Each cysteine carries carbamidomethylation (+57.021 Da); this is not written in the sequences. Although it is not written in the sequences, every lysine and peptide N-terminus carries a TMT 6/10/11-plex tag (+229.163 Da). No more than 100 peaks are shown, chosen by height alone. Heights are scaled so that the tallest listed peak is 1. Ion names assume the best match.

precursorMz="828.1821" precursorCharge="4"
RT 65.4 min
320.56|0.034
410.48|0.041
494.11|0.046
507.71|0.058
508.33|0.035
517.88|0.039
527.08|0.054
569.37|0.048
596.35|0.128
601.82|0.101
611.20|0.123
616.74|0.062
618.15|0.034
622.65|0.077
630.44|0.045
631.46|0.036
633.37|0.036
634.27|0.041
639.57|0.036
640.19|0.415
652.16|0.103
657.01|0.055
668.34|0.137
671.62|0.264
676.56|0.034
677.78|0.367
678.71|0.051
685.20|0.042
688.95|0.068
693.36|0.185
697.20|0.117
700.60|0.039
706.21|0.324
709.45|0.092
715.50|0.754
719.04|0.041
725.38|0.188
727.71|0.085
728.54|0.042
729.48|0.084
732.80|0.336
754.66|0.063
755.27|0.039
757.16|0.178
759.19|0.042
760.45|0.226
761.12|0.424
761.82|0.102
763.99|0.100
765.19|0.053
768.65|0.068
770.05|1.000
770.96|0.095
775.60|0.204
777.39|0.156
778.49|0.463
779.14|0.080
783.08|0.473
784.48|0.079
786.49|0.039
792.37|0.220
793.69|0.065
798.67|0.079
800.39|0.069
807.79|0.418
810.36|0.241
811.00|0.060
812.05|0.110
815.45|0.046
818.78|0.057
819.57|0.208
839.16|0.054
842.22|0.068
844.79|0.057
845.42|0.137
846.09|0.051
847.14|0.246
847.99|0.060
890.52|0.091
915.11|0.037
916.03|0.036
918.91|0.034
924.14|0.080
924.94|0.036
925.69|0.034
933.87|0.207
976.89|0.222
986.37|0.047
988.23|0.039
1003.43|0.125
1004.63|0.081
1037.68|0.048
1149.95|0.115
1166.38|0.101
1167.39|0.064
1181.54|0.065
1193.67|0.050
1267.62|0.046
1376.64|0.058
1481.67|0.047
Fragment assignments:
ion	m/z
y4-H2O	494.11
b17+++	677.78
y12++	697.20
y6	706.21
b18+++	715.50
b11++	727.71
b19+++	770.05
y7	777.39
b20+++	807.79
b14++	847.14
y8	890.52
y18-H2O++ or b25+++	976.89
y9	1003.43
y21++	1149.95
y10	1166.38
y10 isotope	1167.39
b9-NH3	1193.67
y12-NH3	1376.64
Rank 1: VVVLESRPTENPAAHSNLYILAGHENSY
Reliability: secure
Next best: none in contention
PTMs: only the fixed ones
Molecular formula: C144[13C]4H230N39[15N]O46
Calculated mass: 3308.6992 Da
Error: +0.0 ppm
Bond coverage: 10 of 27
Species: Mus musculus
Neutral mass: 3308.699 Da
Order not shown by the fragments: V1-R7, P8-N11, P12-A14, H15-S16, G23-Y28

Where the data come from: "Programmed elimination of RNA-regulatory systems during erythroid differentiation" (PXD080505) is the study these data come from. Species in the dataset: Homo sapiens and Mus musculus. Sample conditions: material: sorted blood reticulocytes; method: TMT multiplexed, SPS-MS3 with FAIMS; fraction: BPRP fraction 07. Enzyme: trypsin. MS2 fragmentation method: CID. The fragment scans are low resolution (about ±0.5 m/z).